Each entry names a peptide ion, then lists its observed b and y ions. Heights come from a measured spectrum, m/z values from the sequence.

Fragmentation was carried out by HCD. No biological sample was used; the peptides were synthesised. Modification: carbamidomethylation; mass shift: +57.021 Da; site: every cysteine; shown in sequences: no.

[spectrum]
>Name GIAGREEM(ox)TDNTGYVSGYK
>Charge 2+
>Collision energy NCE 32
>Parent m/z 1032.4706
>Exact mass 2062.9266
m/z,I,ion
147.11,27.3,y1
310.18,27.3,y2
367.20,45.5,y3
454.23,100.0,y4
553.30,36.4,y5
646.28,9.1,b12^2
674.79,9.1,b13^2
713.36,22.7,b7
716.36,9.1,y6
773.38,18.2,y7
860.39,4.5,b8
874.43,13.6,y8
947.42,9.1,y17^2
961.44,9.1,b9
988.47,27.3,y9
1076.47,27.3,b10
1190.51,9.1,b11
1204.55,4.5,y11
1291.56,4.5,b12
1348.58,18.2,b13
1511.64,13.6,b14
1610.71,18.2,b15
1697.74,4.5,b16
1754.77,9.1,b17

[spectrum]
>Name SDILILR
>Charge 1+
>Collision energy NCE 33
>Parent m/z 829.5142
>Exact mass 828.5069
m/z,I,ion
175.12,28.0,y1
288.20,5.0,y2
316.15,39.0,b3
401.29,2.0,y3
429.23,43.0,b4
542.32,14.0,b5
627.46,100.0,y5

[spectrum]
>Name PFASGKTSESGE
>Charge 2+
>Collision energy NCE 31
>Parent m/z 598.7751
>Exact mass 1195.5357
m/z,I,ion
148.06,11.0,y1
205.08,11.0,y2
245.13,69.0,b2
292.11,10.0,y3
316.17,25.0,b3
403.20,5.0,b4
453.22,2.0,b9^2
496.74,3.0,b10^2
525.25,4.0,b11^2
588.31,3.0,b6
609.24,5.0,y6
689.36,4.0,b7
737.33,4.0,y7
794.35,18.0,y8
881.38,41.0,y9
905.44,8.0,b9
952.42,100.0,y10
992.47,5.0,b10
1049.49,4.0,b11
1099.49,43.0,y11

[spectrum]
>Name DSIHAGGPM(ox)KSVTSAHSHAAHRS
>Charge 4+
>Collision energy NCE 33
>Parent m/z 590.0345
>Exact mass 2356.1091
m/z,I,ion
203.07,10.0,b2
262.15,3.3,y2
339.68,26.7,y6^2
368.17,13.3,b8^2
383.19,20.0,y7^2
399.21,3.3,y3
441.69,6.7,b9^2
451.72,10.0,y8^2
453.21,23.3,b4
470.25,20.0,y4
487.24,3.3,y9^2
492.59,6.7,y14^3
505.74,6.7,b10^2
524.25,13.3,b5
530.76,16.7,y10^2
541.28,30.0,y5
549.26,10.0,b11^2
573.95,6.7,y16^3
581.27,66.7,b6
592.96,6.7,y17^3
606.28,6.7,b18^3
611.96,26.7,y18^3
629.96,6.7,b19^3
630.81,40.0,y12^2
635.64,43.3,y19^3
638.29,20.0,b7
674.33,100.0,y13^2
678.34,16.7,y6
681.33,63.3,y20^3
735.34,6.7,b8
738.38,33.3,y14^2
765.38,13.3,y7
796.88,6.7,b16^2
840.39,6.7,b17^2
882.38,23.3,b9
917.44,6.7,y18^2

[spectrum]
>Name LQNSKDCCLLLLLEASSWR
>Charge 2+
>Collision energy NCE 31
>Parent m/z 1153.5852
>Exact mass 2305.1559
m/z,I,ion
175.12,30.0,y1
242.15,38.0,b2
356.19,15.0,b3
448.23,13.0,y3
535.26,21.0,y4
571.32,10.0,b5
606.30,43.0,y5
686.35,25.0,b6
735.34,59.0,y6
846.38,11.0,b7
848.43,89.0,y7
932.48,20.0,y15^2
961.51,100.0,y8
975.99,38.0,y16^2
1033.01,80.0,y17^2
1074.59,97.0,y9
1097.04,17.0,y18^2
1187.68,52.0,y10
1232.58,25.0,b10
1300.76,28.0,y11
1345.66,26.0,b11
1458.74,29.0,b12
1460.79,29.0,y12
1571.83,13.0,b13
1620.82,56.0,y13
1735.85,80.0,y14
1863.95,11.0,y15

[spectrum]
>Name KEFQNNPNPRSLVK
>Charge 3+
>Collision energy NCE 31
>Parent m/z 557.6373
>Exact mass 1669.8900
m/z,I,ion
147.11,82.2,y1
246.18,13.7,y2
258.14,13.7,b2
350.23,6.8,y6^2
381.18,4.1,b6^2
455.78,50.7,y8^2
512.80,9.6,y9^2
533.27,8.2,b4
569.82,21.9,y10^2
613.31,5.5,b10^2
633.85,16.4,y11^2
647.31,11.0,b5
656.82,12.3,b11^2
707.38,95.9,y12^2
713.37,89.0,b12^2
761.36,30.1,b6
762.90,100.0,b13^2
771.90,97.3,y13^2
813.49,9.6,y7
910.55,65.8,y8
1024.59,9.6,y9
1138.63,11.0,y10

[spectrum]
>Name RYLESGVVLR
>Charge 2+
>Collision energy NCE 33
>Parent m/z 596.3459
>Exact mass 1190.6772
m/z,I,ion
175.12,100.0,y1
272.18,3.0,y5^2
288.20,5.0,y2
320.17,3.0,b2
387.27,4.0,y3
403.21,3.0,b7^2
433.26,3.0,b3
486.34,2.0,y4
543.36,6.0,y5
562.30,17.0,b4
630.39,37.0,y6
649.33,3.0,b5
706.35,25.0,b6
759.44,18.0,y7
805.42,51.0,b7
872.52,31.0,y8
904.49,55.0,b8
1017.57,30.0,b9
1035.58,52.0,y9

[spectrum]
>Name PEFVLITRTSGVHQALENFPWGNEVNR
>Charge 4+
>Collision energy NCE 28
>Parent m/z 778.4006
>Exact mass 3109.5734
m/z,I,ion
175.12,6.0,y1
227.10,23.0,b2
289.16,5.0,y2
374.17,11.0,b3
388.23,9.0,y3
437.71,2.0,y7^2
473.24,8.0,b4
479.93,2.0,b13^3
486.24,83.0,y8^2
517.27,9.0,y4
522.62,8.0,b14^3
546.30,18.0,b15^3
559.77,9.0,y9^2
583.99,6.0,b16^3
586.32,6.0,b5
601.33,1.0,b11^2
627.01,13.0,b17^3
631.32,15.0,y5
650.87,2.0,b12^2
665.02,31.0,b18^3
685.33,1.0,y18^3
688.34,81.0,y6
714.04,8.0,b19^3
719.40,8.0,b13^2
746.40,2.0,b20^3
783.43,16.0,b14^2
808.42,1.0,b21^3
818.94,23.0,b15^2
842.43,1.0,y22^3
874.42,53.0,y7
905.93,1.0,y15^2
908.46,1.0,b24^3
940.01,23.0,b17^2
971.47,100.0,y8
979.49,1.0,b26^3
997.03,71.0,b18^2
1070.56,32.0,b19^2
1118.54,5.0,y9
1144.64,2.0,b10
1201.66,1.0,b11
1232.58,5.0,y10
1300.73,8.0,b12
1361.62,3.0,y11
1437.78,3.0,b13
1474.71,1.0,y12

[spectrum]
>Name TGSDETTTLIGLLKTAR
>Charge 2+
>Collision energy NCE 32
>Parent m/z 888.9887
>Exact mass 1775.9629
m/z,I,ion
159.08,9.0,b2
175.12,11.0,y1
246.11,5.0,b3
246.16,6.0,y2
347.20,15.0,y3
361.14,14.0,b4
475.30,17.0,y4
490.18,11.0,b5
492.83,1.0,y9^2
543.36,2.0,y10^2
588.38,19.0,y5
591.23,6.0,b6
593.88,2.0,y11^2
644.40,6.0,y12^2
692.27,3.0,b7
701.47,10.0,y6
708.92,7.0,y13^2
758.49,100.0,y7
766.44,5.0,y14^2
793.32,4.0,b8
809.95,5.0,y15^2
838.46,4.0,y16^2
871.57,69.0,y8
906.41,4.0,b9
984.66,40.0,y9
1019.49,2.0,b10
1076.51,1.0,b11
1085.70,44.0,y10
1186.75,45.0,y11
1287.80,31.0,y12
1416.84,8.0,y13
1531.87,4.0,y14
1618.90,1.0,y15

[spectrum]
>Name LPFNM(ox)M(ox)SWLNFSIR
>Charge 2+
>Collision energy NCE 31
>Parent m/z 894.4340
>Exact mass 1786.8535
m/z,I,ion
175.12,32.6,y1
211.14,32.6,b2
288.20,10.9,y2
358.21,13.0,b3
375.24,32.6,y3
472.26,17.4,b4
522.30,28.3,y4
619.29,8.7,b5
636.35,50.0,y5
715.83,4.3,y11^2
749.43,34.8,y6
766.33,2.2,b6
789.37,13.0,y12^2
837.89,100.0,y13^2
935.51,41.3,y7
1022.54,56.5,y8
1039.44,6.5,b8
1152.52,4.3,b9
1169.58,26.1,y9
1316.61,4.3,y10
1430.66,15.2,y11
1577.72,13.0,y12

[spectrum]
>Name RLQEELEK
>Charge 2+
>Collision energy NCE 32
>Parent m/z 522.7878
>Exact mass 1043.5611
m/z,I,ion
147.11,58.0,y1
270.19,7.0,b2
276.16,26.0,y2
389.24,14.0,y3
398.25,12.0,b3
518.28,7.0,y4
527.29,31.0,b4
656.34,100.0,b5
769.42,77.0,b6
888.47,4.0,y7
898.46,96.0,b7